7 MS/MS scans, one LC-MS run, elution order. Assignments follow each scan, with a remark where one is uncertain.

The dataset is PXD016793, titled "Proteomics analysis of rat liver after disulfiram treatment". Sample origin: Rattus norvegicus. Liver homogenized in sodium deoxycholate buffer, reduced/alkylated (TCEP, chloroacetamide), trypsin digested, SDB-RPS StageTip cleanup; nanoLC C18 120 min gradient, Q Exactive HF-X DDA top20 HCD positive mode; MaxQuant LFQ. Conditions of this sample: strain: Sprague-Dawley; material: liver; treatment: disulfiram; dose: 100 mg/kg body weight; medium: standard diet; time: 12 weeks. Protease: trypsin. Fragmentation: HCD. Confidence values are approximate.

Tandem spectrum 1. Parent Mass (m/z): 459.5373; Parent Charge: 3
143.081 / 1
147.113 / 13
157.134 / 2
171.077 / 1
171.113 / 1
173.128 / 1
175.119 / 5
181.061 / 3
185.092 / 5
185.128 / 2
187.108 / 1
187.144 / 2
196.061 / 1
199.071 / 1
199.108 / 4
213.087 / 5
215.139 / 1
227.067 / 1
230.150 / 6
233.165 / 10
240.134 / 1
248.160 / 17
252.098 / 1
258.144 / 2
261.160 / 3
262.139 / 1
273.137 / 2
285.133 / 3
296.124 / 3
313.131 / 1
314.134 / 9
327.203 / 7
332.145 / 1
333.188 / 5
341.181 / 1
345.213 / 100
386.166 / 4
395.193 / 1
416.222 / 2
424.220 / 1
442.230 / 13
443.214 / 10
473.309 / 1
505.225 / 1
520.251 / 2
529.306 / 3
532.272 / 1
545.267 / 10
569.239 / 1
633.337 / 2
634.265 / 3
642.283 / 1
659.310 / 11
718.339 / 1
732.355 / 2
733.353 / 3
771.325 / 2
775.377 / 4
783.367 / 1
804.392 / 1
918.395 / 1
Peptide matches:
#1 EDTLFHEDQDK (prob. 0.90)
Theoretical neutral mass: 1375.5892 Da
Precursor neutral mass: 1375.590 Da
Annotated peaks:
143.081 / 1 = n/a
147.113 / 13 = y1
157.134 / 2 = n/a
171.077 / 1 = n/a
171.113 / 1 = n/a
173.128 / 1 = n/a
175.119 / 5 = n/a
181.061 / 3 = n/a
185.092 / 5 = n/a
185.128 / 2 = n/a
187.108 / 1 = n/a
187.144 / 2 = n/a
196.061 / 1 = n/a
199.071 / 1 = n/a
199.108 / 4 = n/a
213.087 / 5 = n/a
215.139 / 1 = n/a
227.067 / 1 = b2-H2O
230.150 / 6 = n/a
233.165 / 10 = n/a
240.134 / 1 = n/a
248.160 / 17 = n/a
252.098 / 1 = n/a
258.144 / 2 = n/a
261.160 / 3 = n/a
262.139 / 1 = y2
273.137 / 2 = n/a
285.133 / 3 = n/a
296.124 / 3 = n/a
313.131 / 1 = n/a
314.134 / 9 = n/a
327.203 / 7 = n/a
332.145 / 1 = n/a
333.188 / 5 = n/a
341.181 / 1 = n/a
345.213 / 100 = n/a
386.166 / 4 = y6++
395.193 / 1 = n/a
416.222 / 2 = n/a
424.220 / 1 = n/a
442.230 / 13 = n/a
443.214 / 10 = n/a
473.309 / 1 = n/a
505.225 / 1 = y4
520.251 / 2 = n/a
529.306 / 3 = n/a
532.272 / 1 = n/a
545.267 / 10 = n/a
569.239 / 1 = n/a
633.337 / 2 = n/a
634.265 / 3 = y5
642.283 / 1 = n/a
659.310 / 11 = n/a
718.339 / 1 = n/a
732.355 / 2 = n/a
733.353 / 3 = n/a
771.325 / 2 = y6
775.377 / 4 = n/a
783.367 / 1 = n/a
804.392 / 1 = n/a
918.395 / 1 = y7

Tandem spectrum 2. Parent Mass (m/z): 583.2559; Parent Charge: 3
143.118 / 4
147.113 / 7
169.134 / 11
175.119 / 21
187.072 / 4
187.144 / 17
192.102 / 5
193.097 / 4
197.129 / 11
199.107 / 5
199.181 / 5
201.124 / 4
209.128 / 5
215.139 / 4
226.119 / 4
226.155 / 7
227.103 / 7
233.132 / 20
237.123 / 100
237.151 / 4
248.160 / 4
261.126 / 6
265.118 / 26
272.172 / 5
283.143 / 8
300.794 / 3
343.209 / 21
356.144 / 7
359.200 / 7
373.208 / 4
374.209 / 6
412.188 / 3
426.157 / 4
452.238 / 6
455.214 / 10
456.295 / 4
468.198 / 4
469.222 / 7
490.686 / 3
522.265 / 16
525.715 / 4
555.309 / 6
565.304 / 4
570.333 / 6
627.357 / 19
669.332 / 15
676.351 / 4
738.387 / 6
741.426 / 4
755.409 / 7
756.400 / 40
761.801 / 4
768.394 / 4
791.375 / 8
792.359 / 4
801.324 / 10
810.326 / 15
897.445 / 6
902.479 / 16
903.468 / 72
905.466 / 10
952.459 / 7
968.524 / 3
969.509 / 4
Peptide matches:
#1 KPEEVDDEVFYSPR with a calcium ion in place of two protons (+37.947 Da) (unlocalised) (prob. 0.90)
Protein: Ornithine transcarbamylase, mitochondrial (Otc, P00481)
Position in protein: 307-320
Precursor neutral mass: 1746.746 Da
Annotated peaks:
143.118 / 4 = n/a
147.113 / 7 = n/a
169.134 / 11 = n/a
175.119 / 21 = y1
187.072 / 4 = n/a
187.144 / 17 = n/a
192.102 / 5 = n/a
193.097 / 4 = n/a
197.129 / 11 = n/a
199.107 / 5 = n/a
199.181 / 5 = n/a
201.124 / 4 = n/a
209.128 / 5 = b2-NH3
215.139 / 4 = n/a
226.119 / 4 = n/a
226.155 / 7 = b2
227.103 / 7 = n/a
233.132 / 20 = n/a
237.123 / 100 = n/a
237.151 / 4 = n/a
248.160 / 4 = n/a
261.126 / 6 = n/a
265.118 / 26 = n/a
272.172 / 5 = y2
283.143 / 8 = n/a
300.794 / 3 = n/a
343.209 / 21 = n/a
356.144 / 7 = n/a
359.200 / 7 = y3
373.208 / 4 = n/a
374.209 / 6 = n/a
412.188 / 3 = n/a
426.157 / 4 = b7++
452.238 / 6 = n/a
455.214 / 10 = n/a
456.295 / 4 = n/a
468.198 / 4 = n/a
469.222 / 7 = n/a
490.686 / 3 = b8++
522.265 / 16 = y4
525.715 / 4 = y8++
555.309 / 6 = n/a
565.304 / 4 = b5-H2O
570.333 / 6 = n/a
627.357 / 19 = n/a
669.332 / 15 = y5
676.351 / 4 = n/a
738.387 / 6 = n/a
741.426 / 4 = n/a
755.409 / 7 = n/a
756.400 / 40 = n/a
761.801 / 4 = y12++
768.394 / 4 = y6
791.375 / 8 = n/a
792.359 / 4 = n/a
801.324 / 10 = y13-H2O++
810.326 / 15 = y13++
897.445 / 6 = y7
902.479 / 16 = n/a
903.468 / 72 = n/a
905.466 / 10 = n/a
952.459 / 7 = n/a
968.524 / 3 = n/a
969.509 / 4 = n/a

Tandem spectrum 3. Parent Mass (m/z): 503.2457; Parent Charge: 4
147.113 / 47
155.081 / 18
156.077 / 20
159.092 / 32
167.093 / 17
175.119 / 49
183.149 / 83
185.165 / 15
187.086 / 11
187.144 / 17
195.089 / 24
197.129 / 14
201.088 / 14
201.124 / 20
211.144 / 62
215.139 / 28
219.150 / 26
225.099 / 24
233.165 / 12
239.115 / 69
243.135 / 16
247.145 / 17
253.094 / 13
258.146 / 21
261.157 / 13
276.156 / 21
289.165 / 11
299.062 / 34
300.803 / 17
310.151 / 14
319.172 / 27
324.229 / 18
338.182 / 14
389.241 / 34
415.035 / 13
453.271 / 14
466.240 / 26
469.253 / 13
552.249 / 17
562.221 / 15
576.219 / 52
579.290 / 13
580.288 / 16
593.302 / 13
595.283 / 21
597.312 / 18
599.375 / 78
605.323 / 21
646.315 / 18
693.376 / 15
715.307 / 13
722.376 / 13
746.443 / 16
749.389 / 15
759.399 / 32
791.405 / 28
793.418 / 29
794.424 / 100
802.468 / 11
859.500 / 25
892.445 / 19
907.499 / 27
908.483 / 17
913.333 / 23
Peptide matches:
#1 THAC[+57.0215]YEHN[+0.9840]HIFPLLEK (prob. 0.90)
Theoretical neutral mass: 2008.9465 Da
Protein: Phenylalanine-4-hydroxylase (Pah, P04176)
Position in protein: 200-215
Precursor neutral mass: 2008.954 Da
Annotated peaks:
147.113 / 47 = y1
155.081 / 18 = n/a
156.077 / 20 = n/a
159.092 / 32 = n/a
167.093 / 17 = n/a
175.119 / 49 = n/a
183.149 / 83 = n/a
185.165 / 15 = n/a
187.086 / 11 = n/a
187.144 / 17 = n/a
195.089 / 24 = n/a
197.129 / 14 = n/a
201.088 / 14 = n/a
201.124 / 20 = n/a
211.144 / 62 = n/a
215.139 / 28 = n/a
219.150 / 26 = n/a
225.099 / 24 = n/a
233.165 / 12 = n/a
239.115 / 69 = b2
243.135 / 16 = n/a
247.145 / 17 = n/a
253.094 / 13 = n/a
258.146 / 21 = y2-H2O
261.157 / 13 = n/a
276.156 / 21 = y2
289.165 / 11 = n/a
299.062 / 34 = n/a
300.803 / 17 = n/a
310.151 / 14 = b3
319.172 / 27 = n/a
324.229 / 18 = int PLL
338.182 / 14 = n/a
389.241 / 34 = y3
415.035 / 13 = n/a
453.271 / 14 = int PLLE
466.240 / 26 = n/a
469.253 / 13 = n/a
552.249 / 17 = n/a
562.221 / 15 = n/a
576.219 / 52 = b9++
579.290 / 13 = n/a
580.288 / 16 = n/a
593.302 / 13 = n/a
595.283 / 21 = n/a
597.312 / 18 = n/a
599.375 / 78 = y5
605.323 / 21 = n/a
646.315 / 18 = n/a
693.376 / 15 = n/a
715.307 / 13 = n/a
722.376 / 13 = n/a
746.443 / 16 = y6
749.389 / 15 = n/a
759.399 / 32 = n/a
791.405 / 28 = n/a
793.418 / 29 = n/a
794.424 / 100 = n/a
802.468 / 11 = n/a
859.500 / 25 = n/a
892.445 / 19 = n/a
907.499 / 27 = n/a
908.483 / 17 = n/a
913.333 / 23 = n/a

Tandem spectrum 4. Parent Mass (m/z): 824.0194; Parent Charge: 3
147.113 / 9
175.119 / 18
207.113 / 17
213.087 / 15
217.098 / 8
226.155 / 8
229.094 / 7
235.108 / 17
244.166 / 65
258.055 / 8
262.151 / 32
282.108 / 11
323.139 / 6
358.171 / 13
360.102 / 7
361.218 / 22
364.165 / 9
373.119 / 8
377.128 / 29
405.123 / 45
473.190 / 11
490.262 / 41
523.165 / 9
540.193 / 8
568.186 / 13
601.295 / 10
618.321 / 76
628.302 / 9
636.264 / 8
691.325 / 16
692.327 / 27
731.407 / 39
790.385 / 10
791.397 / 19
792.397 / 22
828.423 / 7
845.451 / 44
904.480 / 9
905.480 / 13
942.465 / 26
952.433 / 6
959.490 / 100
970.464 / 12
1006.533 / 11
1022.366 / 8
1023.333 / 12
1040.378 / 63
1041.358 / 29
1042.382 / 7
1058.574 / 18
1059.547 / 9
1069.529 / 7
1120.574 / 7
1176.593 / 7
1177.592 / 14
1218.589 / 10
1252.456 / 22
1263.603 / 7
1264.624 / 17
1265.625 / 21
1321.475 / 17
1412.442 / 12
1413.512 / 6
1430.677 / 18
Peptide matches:
#1 C[+57.0215]N[-17.0265]FYDNKDPDC[+57.0215]VNNLQEVSR (prob. 0.70)
#2 other (prob. 0.30)
Precursor neutral mass: 2469.036 Da
Annotated peaks:
147.113 / 9 = n/a
175.119 / 18 = y1
207.113 / 17 = n/a
213.087 / 15 = int DP
217.098 / 8 = n/a
226.155 / 8 = n/a
229.094 / 7 = int NN
235.108 / 17 = n/a
244.166 / 65 = n/a
258.055 / 8 = b2
262.151 / 32 = y2
282.108 / 11 = n/a
323.139 / 6 = n/a
358.171 / 13 = int DNK
360.102 / 7 = n/a
361.218 / 22 = y3
364.165 / 9 = n/a
373.119 / 8 = int PDC[+57.0215]
377.128 / 29 = a3
405.123 / 45 = b3
473.190 / 11 = n/a
490.262 / 41 = y4
523.165 / 9 = n/a
540.193 / 8 = a4
568.186 / 13 = b4
601.295 / 10 = y5-NH3
618.321 / 76 = y5
628.302 / 9 = n/a
636.264 / 8 = n/a
691.325 / 16 = n/a
692.327 / 27 = n/a
731.407 / 39 = y6
790.385 / 10 = n/a
791.397 / 19 = n/a
792.397 / 22 = n/a
828.423 / 7 = y7-NH3
845.451 / 44 = y7
904.480 / 9 = n/a
905.480 / 13 = n/a
942.465 / 26 = y8-NH3
952.433 / 6 = n/a
959.490 / 100 = y8
970.464 / 12 = n/a
1006.533 / 11 = n/a
1022.366 / 8 = b8-H2O
1023.333 / 12 = n/a
1040.378 / 63 = b8
1041.358 / 29 = n/a
1042.382 / 7 = n/a
1058.574 / 18 = n/a
1059.547 / 9 = n/a
1069.529 / 7 = n/a
1120.574 / 7 = n/a
1176.593 / 7 = n/a
1177.592 / 14 = n/a
1218.589 / 10 = y10
1252.456 / 22 = b10
1263.603 / 7 = n/a
1264.624 / 17 = n/a
1265.625 / 21 = n/a
1321.475 / 17 = n/a
1412.442 / 12 = n/a
1413.512 / 6 = n/a
1430.677 / 18 = y12

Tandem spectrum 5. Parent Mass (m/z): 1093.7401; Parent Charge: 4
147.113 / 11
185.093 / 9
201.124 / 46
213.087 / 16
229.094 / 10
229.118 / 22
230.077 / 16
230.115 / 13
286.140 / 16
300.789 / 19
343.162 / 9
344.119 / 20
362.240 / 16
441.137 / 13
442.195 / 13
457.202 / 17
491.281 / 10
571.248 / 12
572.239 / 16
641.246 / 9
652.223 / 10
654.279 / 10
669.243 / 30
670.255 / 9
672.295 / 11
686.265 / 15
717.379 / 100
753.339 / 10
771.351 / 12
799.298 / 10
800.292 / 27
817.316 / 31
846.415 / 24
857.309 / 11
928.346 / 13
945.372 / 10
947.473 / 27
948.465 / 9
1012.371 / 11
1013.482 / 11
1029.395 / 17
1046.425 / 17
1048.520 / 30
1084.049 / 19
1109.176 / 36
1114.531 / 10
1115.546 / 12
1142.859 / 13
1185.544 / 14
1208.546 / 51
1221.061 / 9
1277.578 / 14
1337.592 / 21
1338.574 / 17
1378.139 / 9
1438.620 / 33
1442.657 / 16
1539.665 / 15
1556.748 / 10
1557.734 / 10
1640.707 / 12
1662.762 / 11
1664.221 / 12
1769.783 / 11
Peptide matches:
#1 DLGGNDNMGATPDTQETVLEGKDEIETTTEC[+57.0215]TTEPEESKK picked at isotope +2 (prob. 0.99)
Theoretical neutral mass: 4368.9221 Da
Protein: Polymeric immunoglobulin receptor (Pigr, P15083)
Position in protein: 696-735
Precursor neutral mass: 4370.931 Da (M+2 peak)
Annotated peaks:
147.113 / 11 = y1
185.093 / 9 = int PD-CO
201.124 / 46 = a2
213.087 / 16 = int PD
229.094 / 10 = int GGN
229.118 / 22 = b2
230.077 / 16 = int ND
230.115 / 13 = int TQ
286.140 / 16 = b3
300.789 / 19 = n/a
343.162 / 9 = b4
344.119 / 20 = int NDN
362.240 / 16 = y3
441.137 / 13 = n/a
442.195 / 13 = int PDTQ
457.202 / 17 = b5
491.281 / 10 = y4
571.248 / 12 = n/a
572.239 / 16 = b6
641.246 / 9 = n/a
652.223 / 10 = n/a
654.279 / 10 = n/a
669.243 / 30 = b7-NH3
670.255 / 9 = n/a
672.295 / 11 = n/a
686.265 / 15 = b7
717.379 / 100 = y6
753.339 / 10 = n/a
771.351 / 12 = y20+++
799.298 / 10 = b8-H2O
800.292 / 27 = b8-NH3
817.316 / 31 = b8
846.415 / 24 = y7
857.309 / 11 = b9-NH3
928.346 / 13 = b10-NH3
945.372 / 10 = b10
947.473 / 27 = y8
948.465 / 9 = n/a
1012.371 / 11 = n/a
1013.482 / 11 = n/a
1029.395 / 17 = b11-NH3
1046.425 / 17 = b11
1048.520 / 30 = y9
1084.049 / 19 = n/a
1109.176 / 36 = n/a
1114.531 / 10 = n/a
1115.546 / 12 = n/a
1142.859 / 13 = n/a
1185.544 / 14 = n/a
1208.546 / 51 = y10
1221.061 / 9 = y21++
1277.578 / 14 = y22++
1337.592 / 21 = y11
1338.574 / 17 = n/a
1378.139 / 9 = n/a
1438.620 / 33 = y12
1442.657 / 16 = n/a
1539.665 / 15 = y13
1556.748 / 10 = y27++
1557.734 / 10 = n/a
1640.707 / 12 = y14
1662.762 / 11 = y29++
1664.221 / 12 = n/a
1769.783 / 11 = y15

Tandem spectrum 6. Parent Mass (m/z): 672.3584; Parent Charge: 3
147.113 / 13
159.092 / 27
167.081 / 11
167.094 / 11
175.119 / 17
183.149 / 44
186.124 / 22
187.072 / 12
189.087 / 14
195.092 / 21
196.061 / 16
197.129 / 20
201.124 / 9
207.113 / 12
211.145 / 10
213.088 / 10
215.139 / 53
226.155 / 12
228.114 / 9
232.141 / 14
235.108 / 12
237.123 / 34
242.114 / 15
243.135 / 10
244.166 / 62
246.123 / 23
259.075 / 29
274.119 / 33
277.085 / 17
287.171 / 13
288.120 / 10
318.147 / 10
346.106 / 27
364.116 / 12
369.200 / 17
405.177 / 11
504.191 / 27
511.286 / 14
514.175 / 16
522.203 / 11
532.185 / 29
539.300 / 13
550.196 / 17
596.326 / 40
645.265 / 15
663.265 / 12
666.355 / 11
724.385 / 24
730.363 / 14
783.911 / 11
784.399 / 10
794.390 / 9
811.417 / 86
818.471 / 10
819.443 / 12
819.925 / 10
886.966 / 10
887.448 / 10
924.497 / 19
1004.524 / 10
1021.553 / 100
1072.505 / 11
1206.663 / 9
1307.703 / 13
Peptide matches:
#1 ELEDFKLQH[+57.0215]GSILGFPK (prob. 0.20)
#2 ELEDFK[+57.0215]LQHGSILGFPK (prob. 0.15)
#3 other (prob. 0.65)
These differ only in where the modification sits.
Precursor neutral mass: 2014.053 Da
Annotated peaks, taking the likeliest candidate:
147.113 / 13 = y1
159.092 / 27 = n/a
167.081 / 11 = n/a
167.094 / 11 = n/a
175.119 / 17 = n/a
183.149 / 44 = n/a
186.124 / 22 = n/a
187.072 / 12 = n/a
189.087 / 14 = n/a
195.092 / 21 = n/a
196.061 / 16 = n/a
197.129 / 20 = n/a
201.124 / 9 = n/a
207.113 / 12 = n/a
211.145 / 10 = n/a
213.088 / 10 = n/a
215.139 / 53 = a2
226.155 / 12 = y2-H2O
228.114 / 9 = n/a
232.141 / 14 = n/a
235.108 / 12 = n/a
237.123 / 34 = n/a
242.114 / 15 = n/a
243.135 / 10 = b2
244.166 / 62 = y2
246.123 / 23 = n/a
259.075 / 29 = n/a
274.119 / 33 = n/a
277.085 / 17 = n/a
287.171 / 13 = n/a
288.120 / 10 = n/a
318.147 / 10 = n/a
346.106 / 27 = n/a
364.116 / 12 = n/a
369.200 / 17 = n/a
405.177 / 11 = n/a
504.191 / 27 = n/a
511.286 / 14 = n/a
514.175 / 16 = n/a
522.203 / 11 = n/a
532.185 / 29 = n/a
539.300 / 13 = n/a
550.196 / 17 = n/a
596.326 / 40 = n/a
645.265 / 15 = n/a
663.265 / 12 = n/a
666.355 / 11 = p-H2O+++
724.385 / 24 = n/a
730.363 / 14 = n/a
783.911 / 11 = n/a
784.399 / 10 = b13++
794.390 / 9 = n/a
811.417 / 86 = n/a
818.471 / 10 = y8
819.443 / 12 = n/a
819.925 / 10 = n/a
886.966 / 10 = y15++
887.448 / 10 = n/a
924.497 / 19 = n/a
1004.524 / 10 = n/a
1021.553 / 100 = n/a
1072.505 / 11 = n/a
1206.663 / 9 = n/a
1307.703 / 13 = n/a

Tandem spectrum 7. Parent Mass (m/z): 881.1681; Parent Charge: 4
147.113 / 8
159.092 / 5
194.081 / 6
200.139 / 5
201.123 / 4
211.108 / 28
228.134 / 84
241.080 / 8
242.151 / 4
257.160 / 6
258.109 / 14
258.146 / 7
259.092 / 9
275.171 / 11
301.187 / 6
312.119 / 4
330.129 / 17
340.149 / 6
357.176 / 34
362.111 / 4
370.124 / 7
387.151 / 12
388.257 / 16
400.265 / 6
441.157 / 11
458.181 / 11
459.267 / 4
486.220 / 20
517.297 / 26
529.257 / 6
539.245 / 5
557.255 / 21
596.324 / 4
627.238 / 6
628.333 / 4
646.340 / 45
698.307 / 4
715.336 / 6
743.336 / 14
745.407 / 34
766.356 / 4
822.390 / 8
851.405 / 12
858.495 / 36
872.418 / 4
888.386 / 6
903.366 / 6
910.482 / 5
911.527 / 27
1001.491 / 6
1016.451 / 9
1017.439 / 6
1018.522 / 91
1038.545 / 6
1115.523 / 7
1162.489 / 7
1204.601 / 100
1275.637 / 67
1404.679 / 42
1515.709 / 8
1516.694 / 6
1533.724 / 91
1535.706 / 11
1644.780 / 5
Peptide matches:
#1 NSC[+57.0215]ISEEERDAYEELLTQAEIQSNIHAVNR picked at isotope +3 (prob. 0.55)
#2 other (prob. 0.45)
Precursor neutral mass: 3520.643 Da (M+3 peak)
Annotated peaks:
147.113 / 8 = n/a
159.092 / 5 = n/a
194.081 / 6 = n/a
200.139 / 5 = n/a
201.123 / 4 = n/a
211.108 / 28 = n/a
228.134 / 84 = n/a
241.080 / 8 = n/a
242.151 / 4 = n/a
257.160 / 6 = n/a
258.109 / 14 = n/a
258.146 / 7 = n/a
259.092 / 9 = n/a
275.171 / 11 = n/a
301.187 / 6 = n/a
312.119 / 4 = n/a
330.129 / 17 = n/a
340.149 / 6 = n/a
357.176 / 34 = n/a
362.111 / 4 = b3
370.124 / 7 = n/a
387.151 / 12 = n/a
388.257 / 16 = n/a
400.265 / 6 = n/a
441.157 / 11 = n/a
458.181 / 11 = n/a
459.267 / 4 = y4
486.220 / 20 = n/a
517.297 / 26 = n/a
529.257 / 6 = n/a
539.245 / 5 = n/a
557.255 / 21 = n/a
596.324 / 4 = y5
627.238 / 6 = n/a
628.333 / 4 = n/a
646.340 / 45 = n/a
698.307 / 4 = n/a
715.336 / 6 = n/a
743.336 / 14 = n/a
745.407 / 34 = n/a
766.356 / 4 = n/a
822.390 / 8 = n/a
851.405 / 12 = n/a
858.495 / 36 = n/a
872.418 / 4 = n/a
888.386 / 6 = n/a
903.366 / 6 = n/a
910.482 / 5 = y8
911.527 / 27 = n/a
1001.491 / 6 = n/a
1016.451 / 9 = n/a
1017.439 / 6 = n/a
1018.522 / 91 = n/a
1038.545 / 6 = y9
1115.523 / 7 = b29+++
1162.489 / 7 = n/a
1204.601 / 100 = n/a
1275.637 / 67 = n/a
1404.679 / 42 = n/a
1515.709 / 8 = n/a
1516.694 / 6 = n/a
1533.724 / 91 = n/a
1535.706 / 11 = n/a
1644.780 / 5 = n/a